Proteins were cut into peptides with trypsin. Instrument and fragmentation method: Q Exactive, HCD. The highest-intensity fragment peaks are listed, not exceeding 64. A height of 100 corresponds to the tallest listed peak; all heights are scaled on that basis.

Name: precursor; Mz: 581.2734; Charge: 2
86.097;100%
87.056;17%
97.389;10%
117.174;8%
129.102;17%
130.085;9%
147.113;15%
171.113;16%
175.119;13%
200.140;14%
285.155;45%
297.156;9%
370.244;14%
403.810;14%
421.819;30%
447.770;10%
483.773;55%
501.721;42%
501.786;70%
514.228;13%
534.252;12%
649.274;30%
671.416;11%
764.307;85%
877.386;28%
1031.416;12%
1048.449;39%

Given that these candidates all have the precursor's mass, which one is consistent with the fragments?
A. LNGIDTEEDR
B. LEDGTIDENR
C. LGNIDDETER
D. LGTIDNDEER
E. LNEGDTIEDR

It is C, LGNIDDETER. Matched ions (b and y): 6 for A, 2 for B, 8 for C, 3 for D and 2 for E.

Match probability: 99%
Fragment annotation: 86.097 -> immonium L/I | 87.056 -> immonium N | 171.113 -> b2 | 175.119 -> y1 | 285.155 -> b3 | 534.252 -> y4 | 649.274 -> y5 | 764.307 -> y6 | 877.386 -> y7 | 1031.416 -> y9-NH3 | 1048.449 -> y9